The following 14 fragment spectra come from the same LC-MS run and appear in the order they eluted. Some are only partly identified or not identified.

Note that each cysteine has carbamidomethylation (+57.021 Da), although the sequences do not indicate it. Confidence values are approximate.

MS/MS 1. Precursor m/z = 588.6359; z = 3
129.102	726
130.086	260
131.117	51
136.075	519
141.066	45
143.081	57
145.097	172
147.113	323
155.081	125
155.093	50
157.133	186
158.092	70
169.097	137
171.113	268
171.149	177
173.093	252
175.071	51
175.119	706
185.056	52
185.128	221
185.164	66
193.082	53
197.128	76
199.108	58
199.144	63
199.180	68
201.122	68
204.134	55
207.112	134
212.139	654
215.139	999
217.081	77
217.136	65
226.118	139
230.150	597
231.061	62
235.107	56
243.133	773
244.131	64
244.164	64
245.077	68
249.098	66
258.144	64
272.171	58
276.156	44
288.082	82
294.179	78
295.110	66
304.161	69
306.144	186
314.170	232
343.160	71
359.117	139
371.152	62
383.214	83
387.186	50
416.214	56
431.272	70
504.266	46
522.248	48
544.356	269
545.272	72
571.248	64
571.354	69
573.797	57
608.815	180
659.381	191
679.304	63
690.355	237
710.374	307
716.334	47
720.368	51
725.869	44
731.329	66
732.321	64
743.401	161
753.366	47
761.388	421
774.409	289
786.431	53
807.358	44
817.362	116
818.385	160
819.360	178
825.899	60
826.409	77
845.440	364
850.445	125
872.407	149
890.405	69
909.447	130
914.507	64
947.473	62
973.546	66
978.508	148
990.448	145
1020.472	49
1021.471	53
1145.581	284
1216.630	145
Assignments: imm. Y at 136.08, y1-17 at 158.09, y1 at 175.12, a2 at 215.14, b2 at 243.13, int AAY at 306.14, b3 at 314.17, y3 at 431.27, y4 at 544.36, y11^2 at 608.82, y5 at 659.38, y12^2 at 690.36, y13^2 at 725.87, y14^2 at 761.39, y6 at 774.41, y15^2 at 825.90, y7 at 845.44, y8 at 973.55, y10 at 1145.58, y11 at 1216.63
Call: LQ[Deamidated]AAYAGDKADDIQKR
Estimated confidence: 0.99

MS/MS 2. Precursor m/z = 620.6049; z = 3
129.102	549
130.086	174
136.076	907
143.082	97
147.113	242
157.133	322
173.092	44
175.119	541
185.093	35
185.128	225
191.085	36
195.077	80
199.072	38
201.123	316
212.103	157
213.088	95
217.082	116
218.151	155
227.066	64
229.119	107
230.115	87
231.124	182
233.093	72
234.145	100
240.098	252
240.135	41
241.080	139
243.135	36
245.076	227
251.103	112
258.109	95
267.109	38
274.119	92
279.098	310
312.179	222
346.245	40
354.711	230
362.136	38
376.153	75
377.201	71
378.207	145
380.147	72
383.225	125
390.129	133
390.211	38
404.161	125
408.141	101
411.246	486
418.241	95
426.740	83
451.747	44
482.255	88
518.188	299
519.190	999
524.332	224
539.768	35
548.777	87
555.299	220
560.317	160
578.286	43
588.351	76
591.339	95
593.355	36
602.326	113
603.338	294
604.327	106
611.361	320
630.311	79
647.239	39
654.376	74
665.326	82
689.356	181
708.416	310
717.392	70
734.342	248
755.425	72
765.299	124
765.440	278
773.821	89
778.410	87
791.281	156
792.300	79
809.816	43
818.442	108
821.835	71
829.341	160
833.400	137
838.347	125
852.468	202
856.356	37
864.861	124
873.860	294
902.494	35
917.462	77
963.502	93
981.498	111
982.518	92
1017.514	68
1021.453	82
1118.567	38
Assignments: y1-18 at 129.10, y1-17 at 130.09, y1 at 147.11, a2 at 157.13, b2 at 185.13, y2-17 at 201.12, y2 at 218.15, y3 at 346.25, y5 at 604.33, y13-17^2 at 765.30, y13^2 at 773.82, b14^2 at 821.84, y14-18^2 at 829.34, y14^2 at 838.35, y15-18^2 at 864.86, y15^2 at 873.86
Call: IAECSSQLAEEEEKAK + a calcium ion in place of two protons (+37.947 Da) (site open)
Estimated confidence: 0.40
Runners-up: other - 0.60

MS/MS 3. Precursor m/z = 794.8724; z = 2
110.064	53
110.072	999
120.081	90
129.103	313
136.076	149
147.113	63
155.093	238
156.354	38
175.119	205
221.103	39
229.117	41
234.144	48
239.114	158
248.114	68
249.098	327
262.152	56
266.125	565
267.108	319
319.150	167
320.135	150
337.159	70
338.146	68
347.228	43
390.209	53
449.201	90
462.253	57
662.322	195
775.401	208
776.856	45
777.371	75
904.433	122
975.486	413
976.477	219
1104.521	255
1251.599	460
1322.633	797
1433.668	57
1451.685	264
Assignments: imm. H at 110.07, imm. F at 120.08, y1 at 175.12, b2-18 at 248.11, b2-17 at 249.10, y2 at 262.15, b2 at 266.13, b3-18 at 319.15, b3-17 at 320.14, b3 at 337.16, y3 at 390.21, y6 at 662.32, y7 at 775.40, y9 at 975.49, y10 at 1104.52, y11 at 1251.60, y12 at 1322.63, y13-17 at 1433.67
Call: HQAFEAELSANQSR as its M+1 isotope
Estimated confidence: 0.75
Runners-up: HQ[Deamidated]AFEAELSANQSR - 0.15
A deamidated peptide is hard to tell from a heavier isotope of the unmodified one.

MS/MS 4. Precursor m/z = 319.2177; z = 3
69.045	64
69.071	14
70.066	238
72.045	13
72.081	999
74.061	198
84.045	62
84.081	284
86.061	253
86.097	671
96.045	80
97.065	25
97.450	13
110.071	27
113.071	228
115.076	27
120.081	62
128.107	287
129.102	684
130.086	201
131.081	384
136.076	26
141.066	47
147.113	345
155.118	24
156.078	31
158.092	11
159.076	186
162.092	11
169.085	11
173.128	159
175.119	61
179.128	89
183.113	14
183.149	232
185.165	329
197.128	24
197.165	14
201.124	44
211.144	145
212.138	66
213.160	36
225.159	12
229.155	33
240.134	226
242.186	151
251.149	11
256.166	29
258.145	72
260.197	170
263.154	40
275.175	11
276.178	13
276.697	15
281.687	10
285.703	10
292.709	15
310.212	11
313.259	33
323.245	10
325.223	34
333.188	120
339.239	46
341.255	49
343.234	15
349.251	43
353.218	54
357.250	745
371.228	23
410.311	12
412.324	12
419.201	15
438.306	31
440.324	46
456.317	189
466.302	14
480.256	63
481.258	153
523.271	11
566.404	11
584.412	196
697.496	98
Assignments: imm. P at 70.07, imm. V at 72.08, y1^2 at 74.06, imm. K-17 at 84.08, imm. L/I at 86.10, y1-18 at 129.10, y1-17 at 130.09, a2 at 131.08, b2-18 at 141.07, y1 at 147.11, b2 at 159.08, int TV-28 at 173.13, y3^2 at 179.13, int TV-18 at 183.11, int PL-28 at 183.15, int VI-28 at 185.17, int VP at 197.13, int TV at 201.12, int PL at 211.14, int VI at 213.16, b3-18 at 240.13, y2-18 at 242.19, b3 at 258.15, y2 at 260.20, y5^2 at 292.71, int VPL at 310.21, int KVP at 325.22, y3-18 at 339.24, int VIK at 341.26, a4 at 343.23, y6^2 at 349.25, b4-18 at 353.22, y3 at 357.25, b4 at 371.23, y4-18 at 438.31, int VIKV at 440.32, y4 at 456.32, y5 at 584.41, y6 at 697.50
Call: GTVIKVPLK as its M+1 isotope
Estimated confidence: 0.99

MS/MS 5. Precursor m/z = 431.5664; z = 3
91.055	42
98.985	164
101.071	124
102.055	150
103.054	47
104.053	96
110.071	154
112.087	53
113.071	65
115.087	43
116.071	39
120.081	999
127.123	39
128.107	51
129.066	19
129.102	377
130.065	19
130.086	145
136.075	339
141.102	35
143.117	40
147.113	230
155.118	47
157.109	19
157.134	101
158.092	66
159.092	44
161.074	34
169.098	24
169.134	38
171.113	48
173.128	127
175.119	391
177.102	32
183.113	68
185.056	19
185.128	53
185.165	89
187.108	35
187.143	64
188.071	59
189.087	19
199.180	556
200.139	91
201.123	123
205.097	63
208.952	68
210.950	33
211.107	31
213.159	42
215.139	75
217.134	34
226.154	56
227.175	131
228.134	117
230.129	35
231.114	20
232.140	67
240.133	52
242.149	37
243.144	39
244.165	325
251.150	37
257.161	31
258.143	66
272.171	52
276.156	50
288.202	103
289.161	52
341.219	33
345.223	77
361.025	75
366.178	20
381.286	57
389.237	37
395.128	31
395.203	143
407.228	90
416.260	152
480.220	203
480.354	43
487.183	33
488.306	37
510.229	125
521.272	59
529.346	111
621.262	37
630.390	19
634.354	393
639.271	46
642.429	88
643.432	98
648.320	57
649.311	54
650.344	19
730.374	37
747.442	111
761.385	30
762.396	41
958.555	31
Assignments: nothing assigned
Call: none found

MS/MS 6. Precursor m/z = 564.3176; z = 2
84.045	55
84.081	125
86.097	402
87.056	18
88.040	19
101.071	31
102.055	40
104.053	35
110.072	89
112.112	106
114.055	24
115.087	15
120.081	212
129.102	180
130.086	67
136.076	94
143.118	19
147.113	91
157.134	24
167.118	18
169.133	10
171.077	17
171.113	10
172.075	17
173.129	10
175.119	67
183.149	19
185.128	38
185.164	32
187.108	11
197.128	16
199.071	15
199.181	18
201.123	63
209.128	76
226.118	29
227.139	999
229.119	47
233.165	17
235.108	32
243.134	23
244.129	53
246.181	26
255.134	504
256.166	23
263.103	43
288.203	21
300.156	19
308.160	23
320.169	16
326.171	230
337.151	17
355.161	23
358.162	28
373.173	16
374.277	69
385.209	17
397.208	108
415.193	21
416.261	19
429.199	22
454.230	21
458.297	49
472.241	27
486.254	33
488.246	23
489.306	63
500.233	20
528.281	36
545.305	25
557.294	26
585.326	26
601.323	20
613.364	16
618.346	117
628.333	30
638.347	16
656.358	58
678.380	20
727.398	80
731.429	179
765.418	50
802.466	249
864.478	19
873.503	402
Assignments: imm. E-18 at 84.05, imm. K-17 at 84.08, imm. L/I at 86.10, imm. D at 88.04, imm. E at 102.06, a1 at 114.06, y1-18 at 129.10, y1-17 at 130.09, y1 at 147.11, int LA-28 at 157.13, int LA at 185.13, a2 at 227.14, int LE at 243.13, int DK at 244.13, y2 at 246.18, b2 at 255.13, int LAA at 256.17, b3-18 at 308.16, b3 at 326.17, int EDK-18 at 355.16, int LED at 358.16, int EDK at 373.17, y3 at 374.28, int AALE at 385.21, b4 at 397.21, int ALED at 429.20, int EDKV at 472.24, int LEDK at 486.25, y4 at 489.31, y5-17 at 601.32, y5 at 618.35, y6 at 731.43, y7 at 802.47, y8 at 873.50
Call: [Delta:H(2)C(2)]-DLAALEDKVK
Estimated confidence: 0.75
Runners-up: other - 0.25

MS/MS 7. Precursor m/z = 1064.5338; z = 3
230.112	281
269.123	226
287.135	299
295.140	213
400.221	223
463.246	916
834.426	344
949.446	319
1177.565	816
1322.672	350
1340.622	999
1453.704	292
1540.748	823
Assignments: int TQ at 230.11, b3-18 at 269.12, b3 at 287.14, b4 at 400.22, y3 at 463.25, y6 at 834.43, y7 at 949.45, y9 at 1177.57, b12 at 1322.67, y10 at 1340.62, y11 at 1453.70, y12 at 1540.75
Call: NTALETLHQNSITQVSIYEVDKQDCRK as its M+1 isotope
Estimated confidence: 0.90

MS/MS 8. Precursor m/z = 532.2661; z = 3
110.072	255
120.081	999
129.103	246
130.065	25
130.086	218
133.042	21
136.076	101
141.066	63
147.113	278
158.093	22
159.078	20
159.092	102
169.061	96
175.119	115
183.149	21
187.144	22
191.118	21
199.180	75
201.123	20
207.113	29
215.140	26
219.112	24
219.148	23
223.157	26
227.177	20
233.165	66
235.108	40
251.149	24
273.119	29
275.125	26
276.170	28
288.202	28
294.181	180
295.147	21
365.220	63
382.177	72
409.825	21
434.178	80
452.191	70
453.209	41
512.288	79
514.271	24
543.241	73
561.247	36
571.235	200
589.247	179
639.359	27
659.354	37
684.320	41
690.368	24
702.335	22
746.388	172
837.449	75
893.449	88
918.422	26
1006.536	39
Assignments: imm. H at 110.07, imm. F at 120.08, y1-18 at 129.10, y1-17 at 130.09, y1 at 147.11, a2 at 159.08, b2-18 at 169.06, int FA-28 at 191.12, int FS-28 at 207.11, int FA at 219.11, int HI-28 at 223.16, int FS at 235.11, int HI at 251.15, int HH at 275.13, y2-18 at 276.17, y2 at 294.18, y3 at 365.22, int FSF at 382.18, b4-18 at 434.18, b4 at 452.19, y4 at 512.29, b5-18 at 571.24, b5 at 589.25, y5 at 659.35, b6-18 at 684.32, b6 at 702.34, y6 at 746.39, y7 at 893.45, b8-18 at 918.42, y8 at 1006.54
Call: [Acetyl]-SGQHHIFSFFAFK
Estimated confidence: 0.90

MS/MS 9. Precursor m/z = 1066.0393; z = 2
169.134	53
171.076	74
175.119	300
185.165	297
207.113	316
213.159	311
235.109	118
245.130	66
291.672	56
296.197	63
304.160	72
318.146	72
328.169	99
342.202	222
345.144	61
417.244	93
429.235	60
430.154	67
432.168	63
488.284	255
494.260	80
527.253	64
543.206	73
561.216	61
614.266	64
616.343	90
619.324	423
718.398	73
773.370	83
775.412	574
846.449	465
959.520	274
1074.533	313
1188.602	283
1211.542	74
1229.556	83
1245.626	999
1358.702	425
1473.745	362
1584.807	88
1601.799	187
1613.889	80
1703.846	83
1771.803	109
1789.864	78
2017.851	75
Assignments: y1 at 175.12, a2 at 185.17, b2 at 213.16, y2 at 304.16, b3 at 342.20, y3 at 417.24, b4 at 429.24, y4 at 488.28, y5 at 619.32, y6 at 718.40, b7 at 773.37, y7 at 775.41, y8 at 846.45, y9 at 959.52, y11 at 1188.60, y12 at 1245.63, y13 at 1358.70, y14 at 1473.75, y15 at 1601.80, y17 at 1789.86
Call: VIESTQDLGNDLAGVMALQ[Deamidated]R
Estimated confidence: 0.99

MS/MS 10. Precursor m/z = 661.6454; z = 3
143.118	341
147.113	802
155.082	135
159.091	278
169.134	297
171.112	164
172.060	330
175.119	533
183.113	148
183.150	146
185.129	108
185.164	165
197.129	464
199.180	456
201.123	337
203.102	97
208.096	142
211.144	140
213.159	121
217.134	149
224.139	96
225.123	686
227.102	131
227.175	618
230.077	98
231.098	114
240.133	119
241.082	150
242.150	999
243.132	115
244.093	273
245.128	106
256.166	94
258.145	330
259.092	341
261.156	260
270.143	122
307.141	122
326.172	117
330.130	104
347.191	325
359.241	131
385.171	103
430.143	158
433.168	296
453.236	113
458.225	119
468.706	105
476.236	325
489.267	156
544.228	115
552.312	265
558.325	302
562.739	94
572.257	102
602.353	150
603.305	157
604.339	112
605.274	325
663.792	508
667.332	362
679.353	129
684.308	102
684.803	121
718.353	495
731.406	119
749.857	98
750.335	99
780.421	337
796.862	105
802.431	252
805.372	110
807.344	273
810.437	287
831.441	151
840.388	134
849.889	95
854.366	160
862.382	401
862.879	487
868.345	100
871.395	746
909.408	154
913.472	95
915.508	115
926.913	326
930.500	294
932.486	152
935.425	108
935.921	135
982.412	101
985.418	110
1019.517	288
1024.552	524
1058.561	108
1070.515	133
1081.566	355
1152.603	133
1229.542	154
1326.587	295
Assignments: y1 at 147.11, b2-18 at 224.14, b2-17 at 225.12, b2 at 242.15, y2-18 at 258.15, int EEA at 330.13, y3 at 347.19, y4-18 at 458.23, y4 at 476.24, y5 at 605.27, y12-18^2 at 684.31, y12-17^2 at 684.80, y6 at 718.35, y13^2 at 749.86, y14-18^2 at 805.37, y7 at 831.44, y15-18^2 at 862.38, y15-17^2 at 862.88, y15^2 at 871.40, y16-17^2 at 926.91, y8 at 932.49, y16^2 at 935.43, y16^2+i at 935.92, y9 at 1019.52
Call: LQNELDNVSTLLEEAEK plus a calcium ion in place of two protons (+37.947 Da), site not determined
Estimated confidence: 0.90

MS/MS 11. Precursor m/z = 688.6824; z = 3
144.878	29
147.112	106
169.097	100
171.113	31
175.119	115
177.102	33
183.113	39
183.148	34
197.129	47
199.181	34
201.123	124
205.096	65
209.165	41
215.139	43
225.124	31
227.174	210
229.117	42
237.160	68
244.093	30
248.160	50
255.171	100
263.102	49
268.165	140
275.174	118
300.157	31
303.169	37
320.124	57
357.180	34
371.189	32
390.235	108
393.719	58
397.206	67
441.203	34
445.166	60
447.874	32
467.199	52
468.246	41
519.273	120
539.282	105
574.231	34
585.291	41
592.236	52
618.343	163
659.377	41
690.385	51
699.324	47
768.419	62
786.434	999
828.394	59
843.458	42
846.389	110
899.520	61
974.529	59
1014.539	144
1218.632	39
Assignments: y1 at 147.11, int PA at 169.10, int AV at 171.11, int FG-28 at 177.10, int DL-28 at 201.12, int FG at 205.10, a2 at 227.17, int DL at 229.12, b2-18 at 237.16, int QD at 244.09, y2 at 248.16, b2 at 255.17, int FD at 263.10, int PAV at 268.17, int AVE at 300.16, int GFD at 320.12, int AVEA at 371.19, y4 at 390.24, y8^2 at 393.72, int DLPA at 397.21, int SQDN at 445.17, int PAVEA at 468.25, y5 at 519.27, int PAVEAA at 539.28, b5 at 585.29, y6 at 618.34, b6 at 699.32, y8-18 at 768.42, y8 at 786.43, b7-18 at 828.39, b7 at 846.39, y9 at 899.52, y10 at 1014.54, y12 at 1218.63
Call: [Acetyl]-LVSQDNFGFDLPAVEAATK
Estimated confidence: 0.85
Runners-up: other - 0.15

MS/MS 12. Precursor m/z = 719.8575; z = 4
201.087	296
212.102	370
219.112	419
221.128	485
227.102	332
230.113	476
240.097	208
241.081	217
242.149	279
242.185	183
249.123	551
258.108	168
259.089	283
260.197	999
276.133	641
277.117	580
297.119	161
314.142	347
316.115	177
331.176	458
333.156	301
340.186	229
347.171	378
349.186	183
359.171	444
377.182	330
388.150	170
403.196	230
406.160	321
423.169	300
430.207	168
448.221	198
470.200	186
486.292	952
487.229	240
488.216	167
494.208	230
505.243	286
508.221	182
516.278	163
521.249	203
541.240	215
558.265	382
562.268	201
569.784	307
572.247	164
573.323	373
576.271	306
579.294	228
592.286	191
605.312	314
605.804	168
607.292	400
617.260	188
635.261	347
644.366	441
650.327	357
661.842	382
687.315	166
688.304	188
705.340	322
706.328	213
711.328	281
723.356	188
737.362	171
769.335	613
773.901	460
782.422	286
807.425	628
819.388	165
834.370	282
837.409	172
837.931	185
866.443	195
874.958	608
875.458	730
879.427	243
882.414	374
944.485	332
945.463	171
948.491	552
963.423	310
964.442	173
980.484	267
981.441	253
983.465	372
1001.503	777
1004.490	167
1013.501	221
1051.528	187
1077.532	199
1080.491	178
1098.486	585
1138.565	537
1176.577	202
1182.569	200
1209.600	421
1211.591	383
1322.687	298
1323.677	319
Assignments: b3-18 at 212.10, int AF at 219.11, int TF-28 at 221.13, int PE at 227.10, b3 at 230.11, int QL at 242.15, y2-18 at 242.19, int TF at 249.12, y2 at 260.20, int FQ at 276.13, int FE at 277.12, int FGQ at 333.16, int PEI at 340.19, int FQA at 347.17, a4 at 349.19, b4-18 at 359.17, b4 at 377.18, int FEQ[Deamidated]-18 at 388.15, int FEQ[Deamidated] at 406.16, int TFQA at 448.22, y4 at 486.29, b5-18 at 487.23, b5-17 at 488.22, b5 at 505.24, b6-18 at 558.27, y10^2 at 569.78, y5 at 573.32, y6 at 644.37, y12^2 at 661.84, b7-18 at 705.34, y14-17^2 at 773.90, y14^2 at 782.42, y7 at 807.43, b8-18 at 834.37, y15-17^2 at 837.93, y16-17^2 at 866.44, y16^2 at 874.96, y16^2+i at 875.46, y8 at 944.49, y17^2 at 948.49, b9-18 at 963.42, y9 at 1001.50, y18-17^2 at 1004.49, y19^2 at 1077.53, y10 at 1138.57, y11 at 1209.60, y12 at 1322.69
Call: AGTFQAFEQ[Deamidated]FGQQLLAHGHYASPEIK
Estimated confidence: 0.60
Runners-up: AGTFQAFEQFGQQLLAHGHYASPEIK as its M+1 isotope - 0.35
A deamidated peptide is hard to tell from a heavier isotope of the unmodified one.

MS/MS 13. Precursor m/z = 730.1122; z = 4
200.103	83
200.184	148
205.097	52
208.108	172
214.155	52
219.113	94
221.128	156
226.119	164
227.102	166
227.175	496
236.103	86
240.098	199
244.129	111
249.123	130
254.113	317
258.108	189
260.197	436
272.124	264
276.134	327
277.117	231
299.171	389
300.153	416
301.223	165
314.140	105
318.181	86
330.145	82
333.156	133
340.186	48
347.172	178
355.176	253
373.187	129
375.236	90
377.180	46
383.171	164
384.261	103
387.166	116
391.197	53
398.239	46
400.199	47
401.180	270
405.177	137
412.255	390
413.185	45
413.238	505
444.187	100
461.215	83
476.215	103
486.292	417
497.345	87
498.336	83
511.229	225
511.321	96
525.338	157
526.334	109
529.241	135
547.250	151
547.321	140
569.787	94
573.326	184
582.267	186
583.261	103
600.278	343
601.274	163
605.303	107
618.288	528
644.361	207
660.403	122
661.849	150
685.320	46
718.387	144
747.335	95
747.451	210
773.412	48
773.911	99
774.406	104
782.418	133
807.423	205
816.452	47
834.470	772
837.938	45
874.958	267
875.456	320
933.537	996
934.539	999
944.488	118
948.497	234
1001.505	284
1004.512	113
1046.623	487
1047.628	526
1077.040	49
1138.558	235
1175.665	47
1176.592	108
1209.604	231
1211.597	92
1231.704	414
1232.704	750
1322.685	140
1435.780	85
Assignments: a3 at 244.13, b3-18 at 254.11, y2 at 260.20, b3 at 272.12, int QFG at 333.16, int PEI at 340.19, int FQA at 347.17, int TFQ at 377.18, int FEQ-18 at 387.17, b4-18 at 401.18, int FEQ at 405.18, int QFGQ at 461.22, int QAFE at 476.22, y4 at 486.29, b5-18 at 529.24, b5 at 547.25, y10^2 at 569.79, y5 at 573.33, b6-18 at 600.28, y11^2 at 605.30, b6 at 618.29, y6 at 644.36, y12^2 at 661.85, y13^2 at 718.39, y14-18^2 at 773.41, y14-17^2 at 773.91, y14-17^2+i at 774.41, y14^2 at 782.42, y7 at 807.42, y15-17^2 at 837.94, y16^2 at 874.96, y16^2+i at 875.46, y8 at 944.49, y17^2 at 948.50, y9 at 1001.51, y19^2 at 1077.04, y10 at 1138.56, y11 at 1209.60, y12 at 1322.69, y13 at 1435.78
Call: [Acetyl]-AGTFQAFEQFGQQLLAHGHYASPEIK
Estimated confidence: 0.80
Runners-up: other - 0.20

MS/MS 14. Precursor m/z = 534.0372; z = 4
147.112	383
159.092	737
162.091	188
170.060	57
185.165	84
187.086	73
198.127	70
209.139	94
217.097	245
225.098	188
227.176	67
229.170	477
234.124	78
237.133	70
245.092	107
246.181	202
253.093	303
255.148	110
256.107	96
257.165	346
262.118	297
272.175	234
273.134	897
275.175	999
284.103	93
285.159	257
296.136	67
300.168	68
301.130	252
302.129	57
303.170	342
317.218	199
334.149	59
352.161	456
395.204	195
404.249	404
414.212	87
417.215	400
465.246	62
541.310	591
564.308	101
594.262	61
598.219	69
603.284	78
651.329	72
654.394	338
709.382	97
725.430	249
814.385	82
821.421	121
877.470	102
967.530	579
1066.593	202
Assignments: y1 at 147.11, imm. W at 159.09, int HV-28 at 209.14, int HS at 225.10, int FN-28 at 234.12, int HV at 237.13, y2 at 246.18, int DH at 253.09, int FN at 262.12, int WI-28 at 272.18, int NW-28 at 273.13, a2 at 275.18, b2-18 at 285.16, int HSA at 296.14, int WI at 300.17, int NW at 301.13, b2 at 303.17, y3 at 317.22, int VDH at 352.16, int HSAV at 395.20, y4 at 404.25, int NWI at 414.21, b3 at 417.22, int IVDH at 465.25, y5 at 541.31, b4 at 603.28, y12-17^2 at 651.33, y6 at 654.39, y13^2 at 709.38, y7 at 725.43, y9 at 967.53, y10 at 1066.59
Call: [Acetyl]-LFNWIVDHVNQALHSAVK
Estimated confidence: 0.90

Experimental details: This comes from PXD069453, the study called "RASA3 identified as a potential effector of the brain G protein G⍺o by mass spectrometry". Sample from Mus musculus. The study asks whether activated Gαo directly binds effector proteins in the brain. Gαo complexes were immunopurified from mouse brain lysates pretreated with GDP or GTPγS, with control IgG immunoprecipitations as negative controls, in triplicate, and analysed by LC-MS/MS to find proteins enriched with active Gαo. The sample: material: whole brain lysate immunoprecipitate; treatment: control IgG IP; extract: gel plug in-gel tryptic digest. Protease used: trypsin. Note that the instrument was Q Exactive Plus.